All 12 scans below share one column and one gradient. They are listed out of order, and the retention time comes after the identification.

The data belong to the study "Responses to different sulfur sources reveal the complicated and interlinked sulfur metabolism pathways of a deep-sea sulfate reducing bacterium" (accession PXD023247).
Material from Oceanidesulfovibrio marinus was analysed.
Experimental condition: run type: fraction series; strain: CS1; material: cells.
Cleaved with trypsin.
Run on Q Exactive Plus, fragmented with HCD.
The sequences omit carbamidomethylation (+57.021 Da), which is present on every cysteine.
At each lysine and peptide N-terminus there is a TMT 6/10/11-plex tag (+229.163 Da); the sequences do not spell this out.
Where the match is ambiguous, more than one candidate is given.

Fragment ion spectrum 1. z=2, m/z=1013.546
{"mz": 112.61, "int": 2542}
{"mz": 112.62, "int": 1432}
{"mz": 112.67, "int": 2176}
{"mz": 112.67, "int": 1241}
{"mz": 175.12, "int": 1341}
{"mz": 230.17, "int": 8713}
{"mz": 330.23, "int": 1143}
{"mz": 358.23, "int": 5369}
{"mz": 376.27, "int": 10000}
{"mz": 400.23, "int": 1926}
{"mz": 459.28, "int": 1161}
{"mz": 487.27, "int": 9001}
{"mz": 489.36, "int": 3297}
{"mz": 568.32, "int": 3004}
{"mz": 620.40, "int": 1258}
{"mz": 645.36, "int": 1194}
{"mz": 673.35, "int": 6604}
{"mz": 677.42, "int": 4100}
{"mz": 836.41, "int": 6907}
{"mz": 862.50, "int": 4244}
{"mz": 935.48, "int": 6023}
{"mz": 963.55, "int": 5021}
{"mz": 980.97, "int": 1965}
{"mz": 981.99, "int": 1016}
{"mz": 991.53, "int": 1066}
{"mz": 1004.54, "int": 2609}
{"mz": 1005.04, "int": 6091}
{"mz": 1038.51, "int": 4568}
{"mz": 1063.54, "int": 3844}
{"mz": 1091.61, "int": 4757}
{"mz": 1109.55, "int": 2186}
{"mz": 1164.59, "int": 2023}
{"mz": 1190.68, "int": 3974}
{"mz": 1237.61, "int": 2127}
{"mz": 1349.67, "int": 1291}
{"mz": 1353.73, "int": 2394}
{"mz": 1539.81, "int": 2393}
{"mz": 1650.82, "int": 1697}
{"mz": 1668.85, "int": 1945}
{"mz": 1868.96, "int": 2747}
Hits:
1. QEWYVQTGQGMLK [99%]
Ion assignments: whole tag = 230.17; a1 = 330.23; b1 = 358.23; y1 = 376.27; a2 = 459.28; b2 = 487.27; y2 = 489.36; y3 = 620.40; a3 = 645.36; b3 = 673.35; y4 = 677.42; b4 = 836.41; y6 = 862.50; b5 = 935.48; y7 = 963.55; prec-H2O^2+ = 1004.54; prec-NH3^2+ = 1005.04; b6 = 1063.54; y8 = 1091.61; b7 = 1164.59; y9 = 1190.68; b9 = 1349.67; y10 = 1353.73; y11 = 1539.81; b12 = 1650.82; y12 = 1668.85
Elution time: 40.8 minutes

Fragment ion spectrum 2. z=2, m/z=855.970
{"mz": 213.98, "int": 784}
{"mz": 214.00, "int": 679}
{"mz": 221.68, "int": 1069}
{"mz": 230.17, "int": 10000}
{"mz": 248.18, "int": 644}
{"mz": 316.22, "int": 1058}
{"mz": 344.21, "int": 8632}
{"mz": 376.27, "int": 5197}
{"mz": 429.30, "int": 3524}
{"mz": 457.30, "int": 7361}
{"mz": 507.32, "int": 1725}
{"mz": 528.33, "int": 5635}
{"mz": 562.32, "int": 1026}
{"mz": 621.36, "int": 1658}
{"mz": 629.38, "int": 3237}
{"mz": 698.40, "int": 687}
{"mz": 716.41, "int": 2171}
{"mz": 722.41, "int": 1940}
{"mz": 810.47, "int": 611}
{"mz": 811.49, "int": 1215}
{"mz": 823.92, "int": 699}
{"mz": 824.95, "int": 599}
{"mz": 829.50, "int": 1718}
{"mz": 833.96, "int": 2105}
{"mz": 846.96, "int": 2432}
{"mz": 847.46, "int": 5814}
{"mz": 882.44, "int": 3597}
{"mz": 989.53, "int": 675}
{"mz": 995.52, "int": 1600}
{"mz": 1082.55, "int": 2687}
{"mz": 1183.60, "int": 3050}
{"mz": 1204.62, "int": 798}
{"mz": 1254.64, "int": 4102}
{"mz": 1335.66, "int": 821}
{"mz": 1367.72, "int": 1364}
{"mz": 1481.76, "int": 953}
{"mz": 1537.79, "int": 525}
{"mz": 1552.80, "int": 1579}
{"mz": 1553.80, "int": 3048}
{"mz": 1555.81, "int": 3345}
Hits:
1. NIATSICTNMK [99%]
Ion assignments: whole tag = 230.17; a1 = 316.22; b1 = 344.21; y1 = 376.27; a2 = 429.30; b2 = 457.30; y2 = 507.32; b3 = 528.33; y3 = 621.36; b4 = 629.38; b5-H2O = 698.40; b5 = 716.41; y4 = 722.41; b6-H2O = 811.49; b6 = 829.50; prec-H2O^2+ = 846.96; prec-NH3^2+ = 847.46; y5 = 882.44; b7 = 989.53; y6 = 995.52; y7 = 1082.55; y8 = 1183.60; b9 = 1204.62; y9 = 1254.64; b10 = 1335.66; y10 = 1367.72
Elution time: 33.8 minutes

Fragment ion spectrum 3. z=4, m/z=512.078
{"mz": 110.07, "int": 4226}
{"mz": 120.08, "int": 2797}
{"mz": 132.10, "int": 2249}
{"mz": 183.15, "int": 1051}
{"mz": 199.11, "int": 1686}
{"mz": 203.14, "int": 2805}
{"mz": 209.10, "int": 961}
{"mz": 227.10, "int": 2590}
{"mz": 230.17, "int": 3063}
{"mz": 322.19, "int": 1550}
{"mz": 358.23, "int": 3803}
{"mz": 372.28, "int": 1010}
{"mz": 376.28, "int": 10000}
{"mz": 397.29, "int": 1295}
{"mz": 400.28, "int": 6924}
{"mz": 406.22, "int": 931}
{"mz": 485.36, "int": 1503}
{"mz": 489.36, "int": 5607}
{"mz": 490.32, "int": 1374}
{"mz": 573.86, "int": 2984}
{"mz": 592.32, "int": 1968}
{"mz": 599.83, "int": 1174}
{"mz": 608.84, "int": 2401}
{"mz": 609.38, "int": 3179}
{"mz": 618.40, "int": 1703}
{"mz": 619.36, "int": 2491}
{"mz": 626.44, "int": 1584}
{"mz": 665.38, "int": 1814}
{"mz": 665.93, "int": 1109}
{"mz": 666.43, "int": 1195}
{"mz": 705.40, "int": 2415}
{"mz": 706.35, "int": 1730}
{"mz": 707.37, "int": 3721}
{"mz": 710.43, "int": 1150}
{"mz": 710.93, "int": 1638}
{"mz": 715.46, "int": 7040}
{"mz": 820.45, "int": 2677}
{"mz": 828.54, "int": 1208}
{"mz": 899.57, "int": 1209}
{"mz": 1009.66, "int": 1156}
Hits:
1. GLILGGGVIHAIPELK [99%]
Ion assignments: Imm-H = 110.07; internal PE-CO = 199.11; internal HA = 209.10; internal PE = 227.10; whole tag = 230.17; internal IHA = 322.19; y4^2+ = 358.23; a2 = 372.28; y1 = 376.28; b2 = 400.28; a3 = 485.36; y2 = 489.36; b10^2+ = 573.86; b11^2+ = 609.38; y3 = 618.40; b4 = 626.44; y12^2+ = 710.43; y12^2+ isotope = 710.93; y4 = 715.46; y5 = 828.54; y6 = 899.57; b9 = 1009.66
Elution time: 52.3 minutes

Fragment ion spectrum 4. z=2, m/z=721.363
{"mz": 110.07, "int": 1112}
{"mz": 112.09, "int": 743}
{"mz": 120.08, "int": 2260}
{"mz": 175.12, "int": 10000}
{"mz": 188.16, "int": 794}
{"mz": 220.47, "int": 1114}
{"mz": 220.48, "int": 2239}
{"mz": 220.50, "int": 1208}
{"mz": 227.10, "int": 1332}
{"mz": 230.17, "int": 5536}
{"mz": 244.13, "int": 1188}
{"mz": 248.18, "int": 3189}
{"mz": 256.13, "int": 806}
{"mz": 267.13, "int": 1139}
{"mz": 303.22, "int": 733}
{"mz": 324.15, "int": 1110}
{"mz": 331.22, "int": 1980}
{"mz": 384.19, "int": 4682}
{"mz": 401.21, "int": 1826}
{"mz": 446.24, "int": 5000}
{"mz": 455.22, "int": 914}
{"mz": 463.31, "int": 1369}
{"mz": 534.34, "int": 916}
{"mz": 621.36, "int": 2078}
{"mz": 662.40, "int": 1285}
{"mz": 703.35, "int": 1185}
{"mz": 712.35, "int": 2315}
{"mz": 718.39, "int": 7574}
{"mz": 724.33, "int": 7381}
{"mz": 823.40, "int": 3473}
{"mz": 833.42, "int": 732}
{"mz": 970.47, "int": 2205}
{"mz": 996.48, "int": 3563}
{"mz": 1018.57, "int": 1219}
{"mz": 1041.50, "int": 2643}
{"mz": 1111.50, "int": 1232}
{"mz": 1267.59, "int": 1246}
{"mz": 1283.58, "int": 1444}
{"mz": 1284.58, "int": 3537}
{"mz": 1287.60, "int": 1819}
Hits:
1. TDYDVFAPER [99%]
Ion assignments: Imm-R-NH3 = 112.09; Imm-F = 120.08; y1 = 175.12; internal PE = 227.10; whole tag = 230.17; a1 = 303.22; b1 = 331.22; y3-NH3 = 384.19; y3 = 401.21; b2 = 446.24; y4-NH3 = 455.22; prec-H2O^2+ = 712.35; y6 = 718.39; b4 = 724.33; b5 = 823.40; y7 = 833.42; b6 = 970.47; y8 = 996.48; b7 = 1041.50; y9 = 1111.50; b9 = 1267.59
Elution time: 32.3 minutes

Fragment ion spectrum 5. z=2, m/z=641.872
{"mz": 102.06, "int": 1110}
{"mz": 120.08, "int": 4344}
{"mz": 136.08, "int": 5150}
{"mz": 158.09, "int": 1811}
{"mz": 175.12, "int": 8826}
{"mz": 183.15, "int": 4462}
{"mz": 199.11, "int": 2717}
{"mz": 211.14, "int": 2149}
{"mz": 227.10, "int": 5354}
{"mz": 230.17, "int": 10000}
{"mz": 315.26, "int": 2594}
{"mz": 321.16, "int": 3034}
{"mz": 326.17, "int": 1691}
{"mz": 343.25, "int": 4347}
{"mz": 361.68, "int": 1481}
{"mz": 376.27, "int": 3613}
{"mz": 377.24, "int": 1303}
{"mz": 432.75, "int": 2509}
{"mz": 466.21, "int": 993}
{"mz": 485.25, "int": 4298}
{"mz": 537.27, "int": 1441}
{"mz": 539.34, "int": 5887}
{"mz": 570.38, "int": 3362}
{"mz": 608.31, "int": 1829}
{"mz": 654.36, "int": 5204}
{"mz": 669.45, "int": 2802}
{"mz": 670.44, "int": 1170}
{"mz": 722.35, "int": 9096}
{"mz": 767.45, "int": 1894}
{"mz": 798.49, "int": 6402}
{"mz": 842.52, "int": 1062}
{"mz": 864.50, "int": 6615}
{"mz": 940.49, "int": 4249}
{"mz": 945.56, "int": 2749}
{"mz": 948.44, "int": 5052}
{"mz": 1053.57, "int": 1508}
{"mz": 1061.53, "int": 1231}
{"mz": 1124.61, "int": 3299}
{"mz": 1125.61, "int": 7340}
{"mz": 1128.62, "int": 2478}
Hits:
1. LGGLVEFYR [99%]
Ion assignments: Imm-E = 102.06; Imm-F = 120.08; Imm-Y = 136.08; y1-NH3 = 158.09; y1 = 175.12; whole tag = 230.17; a1 = 315.26; y2-NH3 = 321.16; b1 = 343.25; y3 = 485.25; b4 = 570.38; b5 = 669.45; b6 = 798.49; y8 = 940.49; b7 = 945.56
Probably mixed in: FCANPELPLDYK [z=3] - y1 = 376.27; b2 = 537.27; y2 = 539.34; b3 = 608.31; y3 = 654.36; b4 = 722.35; y4 = 767.45; y5 = 864.50; b6 = 948.44; b7 = 1061.53
Elution time: 46.6 minutes

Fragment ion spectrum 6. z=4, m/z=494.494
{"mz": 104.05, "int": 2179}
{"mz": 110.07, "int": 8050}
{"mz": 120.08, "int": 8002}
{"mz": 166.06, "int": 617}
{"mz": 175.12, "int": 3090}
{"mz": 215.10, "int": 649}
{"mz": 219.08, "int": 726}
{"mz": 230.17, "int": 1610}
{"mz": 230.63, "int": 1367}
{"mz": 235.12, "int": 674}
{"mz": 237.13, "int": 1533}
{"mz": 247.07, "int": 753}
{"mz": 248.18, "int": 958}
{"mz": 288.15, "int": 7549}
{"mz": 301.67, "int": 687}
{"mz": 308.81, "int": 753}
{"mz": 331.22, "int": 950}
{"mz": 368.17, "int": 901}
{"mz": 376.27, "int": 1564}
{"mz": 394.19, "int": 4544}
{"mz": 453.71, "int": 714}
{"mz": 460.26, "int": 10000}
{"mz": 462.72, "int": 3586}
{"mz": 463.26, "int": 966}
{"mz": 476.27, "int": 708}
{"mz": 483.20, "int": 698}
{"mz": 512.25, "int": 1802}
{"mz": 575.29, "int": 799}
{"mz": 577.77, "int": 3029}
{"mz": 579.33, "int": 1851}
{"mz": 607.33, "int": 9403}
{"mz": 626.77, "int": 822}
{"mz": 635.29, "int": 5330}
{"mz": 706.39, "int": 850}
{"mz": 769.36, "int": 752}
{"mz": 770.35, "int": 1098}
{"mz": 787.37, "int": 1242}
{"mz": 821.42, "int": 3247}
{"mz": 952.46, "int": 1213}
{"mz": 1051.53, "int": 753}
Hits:
1. TEFVDMVHPDDRER [99%]
Ion assignments: Imm-M = 104.05; Imm-H = 110.07; Imm-F = 120.08; y1 = 175.12; internal VD = 215.10; internal DM-CO = 219.08; whole tag = 230.17; y3^2+ = 230.63; internal HP = 235.12; internal VH = 237.13; internal DM = 247.07; y4^2+ = 288.15; y7^3+ = 308.81; b1 = 331.22; internal MVH = 368.17; y6^2+ = 394.19; y7-H2O^2+ = 453.71; b2 = 460.26; y7^2+ = 462.72; internal DMVH = 483.20; y8^2+ = 512.25; y4 = 575.29; y9^2+ = 577.77; a3 = 579.33; b3 = 607.33; y10-NH3^2+ = 626.77; y10^2+ = 635.29; b4 = 706.39; y6-H2O = 769.36; y6-NH3 = 770.35; y6 = 787.37; b5 = 821.42; b6 = 952.46; b7 = 1051.53
Elution time: 27.6 minutes

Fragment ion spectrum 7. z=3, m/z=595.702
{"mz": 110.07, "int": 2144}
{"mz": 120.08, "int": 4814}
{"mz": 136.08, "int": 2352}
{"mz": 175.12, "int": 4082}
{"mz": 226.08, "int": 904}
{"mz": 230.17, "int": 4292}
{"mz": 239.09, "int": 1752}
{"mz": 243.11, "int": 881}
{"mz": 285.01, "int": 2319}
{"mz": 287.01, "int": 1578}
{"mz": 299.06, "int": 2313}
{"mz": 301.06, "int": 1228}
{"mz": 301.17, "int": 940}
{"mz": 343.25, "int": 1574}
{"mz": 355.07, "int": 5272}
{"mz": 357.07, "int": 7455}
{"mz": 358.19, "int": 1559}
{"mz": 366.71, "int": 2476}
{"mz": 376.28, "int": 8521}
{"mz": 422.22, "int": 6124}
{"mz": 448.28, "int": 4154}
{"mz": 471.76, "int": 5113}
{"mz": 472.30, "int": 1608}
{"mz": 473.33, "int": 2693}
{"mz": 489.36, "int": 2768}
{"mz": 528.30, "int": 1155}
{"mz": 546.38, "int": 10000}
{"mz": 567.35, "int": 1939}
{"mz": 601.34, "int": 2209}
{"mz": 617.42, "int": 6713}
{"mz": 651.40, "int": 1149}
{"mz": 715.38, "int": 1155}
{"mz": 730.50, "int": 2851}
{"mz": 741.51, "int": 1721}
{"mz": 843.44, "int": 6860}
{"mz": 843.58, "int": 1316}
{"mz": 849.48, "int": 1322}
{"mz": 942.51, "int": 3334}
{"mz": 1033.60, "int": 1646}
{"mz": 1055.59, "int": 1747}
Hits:
1. ELENQVLLAGLK [98%]
Ion assignments: whole tag = 230.17; y1 = 376.28; b2 = 472.30; y2 = 489.36; y3 = 546.38; b3 = 601.34; y4 = 617.42; b4 = 715.38; y5 = 730.50; b5 = 843.44; y6 = 843.58; b6 = 942.51; b7 = 1055.59
Elution time: 48.9 minutes

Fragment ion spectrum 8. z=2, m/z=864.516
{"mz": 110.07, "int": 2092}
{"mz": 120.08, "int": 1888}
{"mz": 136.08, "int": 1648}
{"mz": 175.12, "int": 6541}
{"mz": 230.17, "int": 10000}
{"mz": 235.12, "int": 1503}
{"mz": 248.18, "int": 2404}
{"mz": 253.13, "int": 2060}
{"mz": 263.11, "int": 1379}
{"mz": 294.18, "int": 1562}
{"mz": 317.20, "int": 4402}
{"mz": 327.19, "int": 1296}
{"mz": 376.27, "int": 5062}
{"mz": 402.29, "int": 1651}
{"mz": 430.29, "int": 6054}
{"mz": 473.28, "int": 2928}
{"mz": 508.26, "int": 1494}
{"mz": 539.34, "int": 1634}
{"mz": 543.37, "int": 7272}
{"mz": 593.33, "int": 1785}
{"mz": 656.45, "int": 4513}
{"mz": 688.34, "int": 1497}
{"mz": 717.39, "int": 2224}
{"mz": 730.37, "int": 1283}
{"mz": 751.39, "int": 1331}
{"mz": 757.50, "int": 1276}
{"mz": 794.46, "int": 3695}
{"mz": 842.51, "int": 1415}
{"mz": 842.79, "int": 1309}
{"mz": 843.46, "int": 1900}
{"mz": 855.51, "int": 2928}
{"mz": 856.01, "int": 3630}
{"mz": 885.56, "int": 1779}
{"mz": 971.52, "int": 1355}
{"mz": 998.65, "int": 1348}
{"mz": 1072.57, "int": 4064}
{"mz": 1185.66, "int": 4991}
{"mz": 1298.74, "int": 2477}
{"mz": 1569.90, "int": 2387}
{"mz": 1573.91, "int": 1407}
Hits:
1. SLIITQLQEQVAR [99%]
Ion assignments: y1 = 175.12; whole tag = 230.17; b1 = 317.20; a2 = 402.29; b2 = 430.29; y4 = 473.28; b3 = 543.37; y10^2+ = 593.33; b4 = 656.45; b5 = 757.50; y7 = 843.46; prec-H2O^2+ = 855.51; prec-NH3^2+ = 856.01; b6 = 885.56; y8 = 971.52; b7 = 998.65; y9 = 1072.57; y10 = 1185.66; y11 = 1298.74
Elution time: 46.1 minutes

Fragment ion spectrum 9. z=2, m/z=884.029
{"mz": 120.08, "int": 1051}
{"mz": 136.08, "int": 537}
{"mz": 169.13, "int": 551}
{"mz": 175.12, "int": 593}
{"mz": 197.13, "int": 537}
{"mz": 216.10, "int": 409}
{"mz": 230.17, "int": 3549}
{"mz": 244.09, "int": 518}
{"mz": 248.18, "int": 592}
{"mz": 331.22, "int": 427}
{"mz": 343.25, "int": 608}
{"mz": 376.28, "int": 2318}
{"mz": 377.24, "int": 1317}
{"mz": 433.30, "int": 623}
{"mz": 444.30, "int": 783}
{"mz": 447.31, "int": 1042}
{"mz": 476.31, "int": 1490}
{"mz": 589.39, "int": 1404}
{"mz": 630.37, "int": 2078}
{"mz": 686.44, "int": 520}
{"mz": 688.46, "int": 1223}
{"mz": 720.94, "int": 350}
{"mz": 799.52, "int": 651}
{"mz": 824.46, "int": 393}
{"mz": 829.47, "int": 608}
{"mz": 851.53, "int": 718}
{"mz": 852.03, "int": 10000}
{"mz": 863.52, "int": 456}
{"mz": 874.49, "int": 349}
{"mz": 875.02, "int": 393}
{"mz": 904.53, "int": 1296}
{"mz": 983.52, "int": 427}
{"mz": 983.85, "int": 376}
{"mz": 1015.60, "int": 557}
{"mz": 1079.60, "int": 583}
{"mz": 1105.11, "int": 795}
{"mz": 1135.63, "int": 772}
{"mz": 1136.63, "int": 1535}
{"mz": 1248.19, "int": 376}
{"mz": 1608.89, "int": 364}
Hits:
1. FVLVTDLGM(+15.99)VAK [99%]
Ion assignments: Imm-F = 120.08; whole tag = 230.17; y1 = 376.28; b1 = 377.24; y2 = 447.31; b2 = 476.31; b3 = 589.39; y5-CH4SO = 686.44; b4 = 688.46; y6-CH4SO = 799.52; prec-CH4SO^2+ = 852.03; y6 = 863.52; prec-H2O^2+ = 875.02; b6 = 904.53; y8-CH4SO = 1015.60; y8 = 1079.60
Elution time: 54.4 minutes

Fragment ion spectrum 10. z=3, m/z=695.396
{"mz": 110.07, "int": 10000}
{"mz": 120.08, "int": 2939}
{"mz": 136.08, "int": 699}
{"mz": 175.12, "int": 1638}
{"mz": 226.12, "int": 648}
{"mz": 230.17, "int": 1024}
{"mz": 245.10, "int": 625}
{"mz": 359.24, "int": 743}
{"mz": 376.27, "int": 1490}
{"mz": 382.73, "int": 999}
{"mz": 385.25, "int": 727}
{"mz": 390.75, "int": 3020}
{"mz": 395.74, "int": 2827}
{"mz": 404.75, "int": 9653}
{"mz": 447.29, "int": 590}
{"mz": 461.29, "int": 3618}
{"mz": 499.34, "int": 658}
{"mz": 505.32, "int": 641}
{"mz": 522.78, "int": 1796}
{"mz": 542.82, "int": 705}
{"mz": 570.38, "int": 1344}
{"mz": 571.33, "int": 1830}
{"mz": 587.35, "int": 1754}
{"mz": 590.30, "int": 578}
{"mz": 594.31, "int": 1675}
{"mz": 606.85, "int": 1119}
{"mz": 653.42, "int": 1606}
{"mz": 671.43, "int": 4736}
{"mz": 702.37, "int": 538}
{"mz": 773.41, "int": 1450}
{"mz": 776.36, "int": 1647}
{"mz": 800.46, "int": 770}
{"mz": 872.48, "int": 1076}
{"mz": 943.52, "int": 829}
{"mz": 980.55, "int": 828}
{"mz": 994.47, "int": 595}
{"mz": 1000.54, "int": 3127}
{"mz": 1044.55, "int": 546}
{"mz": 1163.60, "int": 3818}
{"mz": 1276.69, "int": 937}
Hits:
1. AVVATHLYGAVADVEALR [99%]
Ion assignments: Imm-H = 110.07; Imm-Y = 136.08; y1 = 175.12; whole tag = 230.17; y3 = 359.24; b6-H2O^2+ = 395.74; b6^2+ = 404.75; b7^2+ = 461.29; b3 = 499.34; b8^2+ = 542.82; b4 = 570.38; b9^2+ = 571.33; y5 = 587.35; b10^2+ = 606.85; b5-H2O = 653.42; b5 = 671.43; y6 = 702.37; y7 = 773.41; y8 = 872.48; y9 = 943.52; y10 = 1000.54; y11 = 1163.60; y12 = 1276.69
Elution time: 44.9 minutes

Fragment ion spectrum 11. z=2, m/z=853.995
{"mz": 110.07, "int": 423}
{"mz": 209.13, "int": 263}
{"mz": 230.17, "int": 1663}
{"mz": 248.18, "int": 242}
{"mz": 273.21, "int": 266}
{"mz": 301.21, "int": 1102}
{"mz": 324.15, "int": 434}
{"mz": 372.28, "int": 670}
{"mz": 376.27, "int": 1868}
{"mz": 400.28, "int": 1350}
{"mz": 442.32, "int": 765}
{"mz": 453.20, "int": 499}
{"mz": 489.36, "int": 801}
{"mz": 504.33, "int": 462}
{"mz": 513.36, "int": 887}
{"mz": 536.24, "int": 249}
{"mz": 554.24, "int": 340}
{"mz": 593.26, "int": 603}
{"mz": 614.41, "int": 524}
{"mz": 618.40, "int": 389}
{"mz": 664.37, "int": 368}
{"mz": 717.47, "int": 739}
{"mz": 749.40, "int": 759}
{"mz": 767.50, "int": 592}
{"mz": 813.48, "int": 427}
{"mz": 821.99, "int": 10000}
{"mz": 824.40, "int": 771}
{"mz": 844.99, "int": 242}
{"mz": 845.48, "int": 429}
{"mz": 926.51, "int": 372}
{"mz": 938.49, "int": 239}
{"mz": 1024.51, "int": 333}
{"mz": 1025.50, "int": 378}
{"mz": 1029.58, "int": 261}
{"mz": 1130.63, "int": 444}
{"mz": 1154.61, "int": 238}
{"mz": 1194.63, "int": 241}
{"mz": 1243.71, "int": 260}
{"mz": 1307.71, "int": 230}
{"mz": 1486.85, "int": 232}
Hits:
1. AVLTM(+15.99)NDVELK [99%]
Ion assignments: whole tag = 230.17; a1 = 273.21; b1 = 301.21; a2 = 372.28; y1 = 376.27; b2 = 400.28; y2 = 489.36; b3 = 513.36; b4 = 614.41; y3 = 618.40; y4 = 717.47; prec-CH4SO^2+ = 821.99; prec-H2O^2+ = 844.99; prec-NH3^2+ = 845.48; b7-CH4SO = 926.51; y7-CH4SO = 1029.58; y8-CH4SO = 1130.63; y8 = 1194.63; y9-CH4SO = 1243.71; y9 = 1307.71
Elution time: 36.5 minutes

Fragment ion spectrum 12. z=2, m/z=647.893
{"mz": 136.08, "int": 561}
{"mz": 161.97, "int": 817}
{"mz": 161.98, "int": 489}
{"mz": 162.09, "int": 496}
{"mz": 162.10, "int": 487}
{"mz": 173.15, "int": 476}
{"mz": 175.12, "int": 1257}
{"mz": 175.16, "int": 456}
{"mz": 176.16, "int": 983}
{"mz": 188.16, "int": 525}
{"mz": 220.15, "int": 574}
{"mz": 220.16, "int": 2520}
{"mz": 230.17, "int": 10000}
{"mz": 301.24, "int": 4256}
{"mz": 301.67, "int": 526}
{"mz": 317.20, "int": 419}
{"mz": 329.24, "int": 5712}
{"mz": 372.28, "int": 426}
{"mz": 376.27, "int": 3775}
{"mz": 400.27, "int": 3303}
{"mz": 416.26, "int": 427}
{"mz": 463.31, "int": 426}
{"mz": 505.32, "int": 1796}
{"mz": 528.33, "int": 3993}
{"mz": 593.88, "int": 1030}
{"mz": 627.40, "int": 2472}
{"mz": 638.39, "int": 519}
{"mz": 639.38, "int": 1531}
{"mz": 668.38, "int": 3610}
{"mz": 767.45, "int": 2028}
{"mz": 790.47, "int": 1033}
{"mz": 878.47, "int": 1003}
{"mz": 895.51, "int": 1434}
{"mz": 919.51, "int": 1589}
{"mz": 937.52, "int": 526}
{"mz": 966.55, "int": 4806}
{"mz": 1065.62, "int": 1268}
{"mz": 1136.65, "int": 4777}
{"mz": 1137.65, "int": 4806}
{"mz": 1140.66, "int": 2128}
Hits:
1. VAQVYEK [99%]
Ion assignments: Imm-Y = 136.08; whole tag = 230.17; a1 = 301.24; b1 = 329.24; a2 = 372.28; y1 = 376.27; b2 = 400.27; y2 = 505.32; b3 = 528.33; b4 = 627.40; prec-NH3^2+ = 639.38; y3 = 668.38; y4 = 767.45; b5 = 790.47; y5 = 895.51; b6 = 919.51; y6 = 966.55
Elution time: 25.0 minutes